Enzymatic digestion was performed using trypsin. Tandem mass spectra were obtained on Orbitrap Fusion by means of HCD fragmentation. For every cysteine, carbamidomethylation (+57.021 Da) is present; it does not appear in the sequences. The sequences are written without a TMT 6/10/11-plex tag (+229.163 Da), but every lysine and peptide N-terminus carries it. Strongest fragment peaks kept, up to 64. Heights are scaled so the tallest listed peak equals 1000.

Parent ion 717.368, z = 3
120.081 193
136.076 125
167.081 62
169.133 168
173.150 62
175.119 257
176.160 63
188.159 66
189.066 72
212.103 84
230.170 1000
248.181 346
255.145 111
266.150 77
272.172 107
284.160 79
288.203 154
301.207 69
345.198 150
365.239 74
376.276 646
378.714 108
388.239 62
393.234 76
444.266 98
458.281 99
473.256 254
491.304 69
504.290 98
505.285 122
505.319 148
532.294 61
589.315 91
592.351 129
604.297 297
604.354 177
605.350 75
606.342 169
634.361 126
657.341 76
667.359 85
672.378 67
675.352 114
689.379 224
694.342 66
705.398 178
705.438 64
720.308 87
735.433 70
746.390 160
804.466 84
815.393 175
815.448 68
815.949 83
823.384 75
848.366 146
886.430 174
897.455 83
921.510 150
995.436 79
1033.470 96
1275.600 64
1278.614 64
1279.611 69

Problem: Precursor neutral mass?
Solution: It is 2149.082 Da, since (m/z − 1.00728) × 3 gives that value.

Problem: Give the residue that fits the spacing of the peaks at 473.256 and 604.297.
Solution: Difference 131.041, in line with methionine (M) (residue mass 131.040).

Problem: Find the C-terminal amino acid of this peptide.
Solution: Lysine, written K.

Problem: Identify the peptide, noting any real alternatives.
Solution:
- QDMPNAM[Oxidation]PVSELTDK (prob. 0.98)

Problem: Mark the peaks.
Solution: 230.170 = cleaved tag, 266.150 = int. PVS-H2O, 284.160 = int. PVS, 376.276 = y1, 473.256 = b2, 491.304 = y2, 592.351 = y3, 604.297 = b3, 705.438 = y4, 815.393 = b5, 886.430 = b6, 921.510 = y6, 1033.470 = b7

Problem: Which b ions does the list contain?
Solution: b2, b3, b5, b6 and b7.

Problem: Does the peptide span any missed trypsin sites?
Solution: None.